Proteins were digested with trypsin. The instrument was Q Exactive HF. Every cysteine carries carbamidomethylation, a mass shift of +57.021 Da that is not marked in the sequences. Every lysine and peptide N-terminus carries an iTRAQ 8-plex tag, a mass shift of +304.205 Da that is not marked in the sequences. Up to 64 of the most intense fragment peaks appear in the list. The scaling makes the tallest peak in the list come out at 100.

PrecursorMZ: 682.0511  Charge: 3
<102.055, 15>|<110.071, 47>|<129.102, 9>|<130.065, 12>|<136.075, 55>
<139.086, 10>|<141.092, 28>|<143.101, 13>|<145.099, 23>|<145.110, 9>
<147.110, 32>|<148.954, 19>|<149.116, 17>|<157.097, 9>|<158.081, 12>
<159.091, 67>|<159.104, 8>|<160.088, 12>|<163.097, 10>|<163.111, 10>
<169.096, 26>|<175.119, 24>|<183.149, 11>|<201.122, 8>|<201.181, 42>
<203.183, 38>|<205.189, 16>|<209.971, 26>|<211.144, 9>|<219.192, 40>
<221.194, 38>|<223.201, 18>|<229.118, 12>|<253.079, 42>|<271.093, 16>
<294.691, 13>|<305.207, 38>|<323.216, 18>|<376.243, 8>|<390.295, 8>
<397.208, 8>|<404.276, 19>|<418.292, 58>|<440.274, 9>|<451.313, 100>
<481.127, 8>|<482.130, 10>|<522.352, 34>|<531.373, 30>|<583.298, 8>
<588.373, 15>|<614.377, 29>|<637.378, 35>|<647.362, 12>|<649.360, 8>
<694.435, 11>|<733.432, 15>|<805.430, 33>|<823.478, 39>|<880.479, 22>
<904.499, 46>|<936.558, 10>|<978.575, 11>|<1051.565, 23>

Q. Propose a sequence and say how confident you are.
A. NLDTGVFLGWDAK
Estimated probability: 0.98
Could also be: none

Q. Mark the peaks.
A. 159.091 imm(W), 451.313 y1, 522.352 y2, 637.378 y3, 647.362 b3, 805.430 b5, 880.479 y5, 904.499 b6, 1051.565 b7

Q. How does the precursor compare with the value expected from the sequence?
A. Using the theoretical m/z of 682.0490, one obtains an error of +3.1 ppm.